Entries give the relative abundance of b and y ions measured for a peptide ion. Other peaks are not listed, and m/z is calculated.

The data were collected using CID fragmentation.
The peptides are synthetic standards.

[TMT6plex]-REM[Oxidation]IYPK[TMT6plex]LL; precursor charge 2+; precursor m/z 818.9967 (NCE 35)
386.271 30 b1+
488.326 2 y6++
515.314 15 b2+
602.444 6 y3+
662.349 6 b3+
696.907 74 b7++
699.497 100 y4+
753.449 72 b8++
775.433 13 b4+
862.560 26 y5+
938.497 28 b5+
975.644 11 y6+
1122.679 6 y7+
1251.722 11 y8+

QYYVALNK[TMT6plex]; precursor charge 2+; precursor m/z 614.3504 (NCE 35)
292.129 15 b2+
376.276 54 y1+
387.258 4 y5++
455.193 24 b3+
468.789 13 y6++
490.319 100 y2+
550.321 9 y7++
554.261 23 b4+
603.403 59 y3+
625.298 22 b5+
674.440 69 y4+
738.382 34 b6+
773.508 28 y5+
852.425 15 b7+
936.572 25 y6+
1099.635 2 y7+

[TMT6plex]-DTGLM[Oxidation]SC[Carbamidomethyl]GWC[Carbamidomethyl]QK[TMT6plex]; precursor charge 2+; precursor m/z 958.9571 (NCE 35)
345.197 73 b1+
376.276 54 y1+
446.245 25 b2+
503.266 31 b3+
504.334 35 y2+
616.350 77 b4+
651.286 2 y8++
664.365 85 y3+
763.386 40 b5+
786.862 23 y11++
850.444 50 y4+
907.466 75 y5+
1010.448 17 b7+
1067.496 63 y6+
1154.528 100 y7+
1253.549 33 b9+
1301.564 38 y8+
1413.580 19 b10+
1414.648 13 y9+
1471.669 21 y10+
1541.638 31 b11+
1572.717 63 y11+